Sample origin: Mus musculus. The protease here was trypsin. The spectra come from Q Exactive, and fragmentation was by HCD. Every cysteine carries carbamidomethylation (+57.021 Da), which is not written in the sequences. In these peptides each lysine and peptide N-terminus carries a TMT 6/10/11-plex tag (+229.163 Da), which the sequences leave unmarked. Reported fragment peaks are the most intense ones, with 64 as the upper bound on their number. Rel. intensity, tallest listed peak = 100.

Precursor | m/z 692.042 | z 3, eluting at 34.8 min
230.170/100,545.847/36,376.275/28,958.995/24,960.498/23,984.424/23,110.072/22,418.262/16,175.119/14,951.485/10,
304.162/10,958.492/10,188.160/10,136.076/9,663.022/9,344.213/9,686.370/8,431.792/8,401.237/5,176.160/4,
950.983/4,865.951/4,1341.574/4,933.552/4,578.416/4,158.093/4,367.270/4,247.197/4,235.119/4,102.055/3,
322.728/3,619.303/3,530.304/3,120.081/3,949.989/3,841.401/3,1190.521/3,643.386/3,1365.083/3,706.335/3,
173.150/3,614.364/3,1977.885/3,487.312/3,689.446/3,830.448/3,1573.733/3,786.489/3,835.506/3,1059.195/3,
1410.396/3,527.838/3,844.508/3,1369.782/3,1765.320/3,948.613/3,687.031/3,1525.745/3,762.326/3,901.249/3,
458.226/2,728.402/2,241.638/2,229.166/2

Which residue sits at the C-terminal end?
Lysine, i.e. K.

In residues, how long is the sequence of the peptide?
Length: 11 residues.

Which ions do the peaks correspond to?
cleaved tag at 230.170; y(5)^2 at 545.847; y(1) at 376.275; b(6) at 984.424; immonium Y at 136.076; b(1) at 344.213; precursor-17^3 at 686.370; y(3)^2 at 431.792; b(2) at 401.237; y(10)^2 at 865.951; b(9) at 1341.574; y(2)^2 at 367.270; immonium E at 102.055; b(3) at 619.303; b(10)-17^2 at 841.401; b(4) at 706.335; y(4)-18^2 at 487.312; y(8)^2 at 728.402

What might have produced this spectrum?
NGW[Dioxidation]SYDVEEKK, 90%

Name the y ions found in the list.
y1, y2, y3, y5, y8 and y10.